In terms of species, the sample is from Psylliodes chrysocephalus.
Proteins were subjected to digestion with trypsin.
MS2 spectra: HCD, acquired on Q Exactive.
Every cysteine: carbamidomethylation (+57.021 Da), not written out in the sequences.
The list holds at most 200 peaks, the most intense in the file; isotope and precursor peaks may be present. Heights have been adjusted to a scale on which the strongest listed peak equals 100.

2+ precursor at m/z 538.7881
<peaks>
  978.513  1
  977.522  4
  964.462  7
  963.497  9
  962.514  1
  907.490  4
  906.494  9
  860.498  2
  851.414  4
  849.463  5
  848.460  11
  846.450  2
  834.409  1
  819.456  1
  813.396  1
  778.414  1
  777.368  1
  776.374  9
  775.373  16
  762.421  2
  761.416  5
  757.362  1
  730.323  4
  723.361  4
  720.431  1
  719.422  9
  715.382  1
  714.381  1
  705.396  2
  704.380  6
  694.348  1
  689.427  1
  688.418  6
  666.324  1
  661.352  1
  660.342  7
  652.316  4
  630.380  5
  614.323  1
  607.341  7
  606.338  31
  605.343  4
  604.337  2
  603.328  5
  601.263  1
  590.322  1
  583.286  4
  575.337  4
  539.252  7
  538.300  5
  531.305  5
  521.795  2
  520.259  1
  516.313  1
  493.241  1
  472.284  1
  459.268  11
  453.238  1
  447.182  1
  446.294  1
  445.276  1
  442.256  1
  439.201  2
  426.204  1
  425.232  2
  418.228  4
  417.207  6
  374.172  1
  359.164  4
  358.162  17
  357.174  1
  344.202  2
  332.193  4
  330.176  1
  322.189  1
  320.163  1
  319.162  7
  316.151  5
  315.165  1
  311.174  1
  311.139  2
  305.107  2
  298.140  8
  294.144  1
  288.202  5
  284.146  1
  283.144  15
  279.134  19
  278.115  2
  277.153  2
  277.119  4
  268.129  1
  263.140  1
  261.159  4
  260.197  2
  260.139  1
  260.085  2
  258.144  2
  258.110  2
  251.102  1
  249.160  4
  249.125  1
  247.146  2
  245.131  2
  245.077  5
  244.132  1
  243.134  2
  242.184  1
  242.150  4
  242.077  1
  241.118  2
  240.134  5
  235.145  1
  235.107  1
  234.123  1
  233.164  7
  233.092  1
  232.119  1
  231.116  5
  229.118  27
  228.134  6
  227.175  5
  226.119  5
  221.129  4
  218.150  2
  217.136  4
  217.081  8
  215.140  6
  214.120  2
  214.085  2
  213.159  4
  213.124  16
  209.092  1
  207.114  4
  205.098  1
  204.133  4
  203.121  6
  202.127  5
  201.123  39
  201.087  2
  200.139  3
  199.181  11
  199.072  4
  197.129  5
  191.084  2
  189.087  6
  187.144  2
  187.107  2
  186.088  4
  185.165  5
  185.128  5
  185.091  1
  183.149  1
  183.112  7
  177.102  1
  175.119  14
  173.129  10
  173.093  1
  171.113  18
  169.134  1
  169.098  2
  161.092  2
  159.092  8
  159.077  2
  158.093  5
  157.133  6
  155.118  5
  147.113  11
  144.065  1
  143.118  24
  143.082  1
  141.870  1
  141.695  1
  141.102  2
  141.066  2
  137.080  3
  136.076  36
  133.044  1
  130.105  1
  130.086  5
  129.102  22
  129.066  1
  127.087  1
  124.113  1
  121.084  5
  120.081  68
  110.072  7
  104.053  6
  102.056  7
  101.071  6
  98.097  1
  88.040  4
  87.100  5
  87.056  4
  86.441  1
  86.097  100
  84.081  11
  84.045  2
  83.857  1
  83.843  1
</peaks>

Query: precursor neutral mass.
Applying (m/z − 1.00728) × 2 yields 1075.562 Da.

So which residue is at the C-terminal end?
Arginine, i.e. R.

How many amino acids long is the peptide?
The peptide is 9 residues long.

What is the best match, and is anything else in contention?
* IDEIFGNIR - secure, 99%

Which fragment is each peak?
Imm-L/I 86.097, Imm-F 120.081, a2 201.123, y5 606.338, b2 229.118, b3 358.162, y1 175.119, y7 848.460, y4 459.268, y8 963.497, y6 719.422, Imm-E 102.056, y5 M+1 607.341, y1-17 158.093, y2 288.202, Imm-F M+1 121.084, y7 M+1 849.463, a2 M+1 202.127, Imm-L/I M+1 87.100, Imm-N 87.056, b3 M+1 359.164, Imm-D 88.040, Imm-E-18 84.045, y6 M+1 720.431, b4-18 453.238

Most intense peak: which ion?
At m/z 86.097: Imm-L/I, corresponding to the immonium ion of leucine or isoleucine.

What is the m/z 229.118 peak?
Peak m/z 229.118 -> b2: the first 2 residues (ID), charge 1+.

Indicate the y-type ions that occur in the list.
y1, y2, y4, y5, y6, y7 and y8.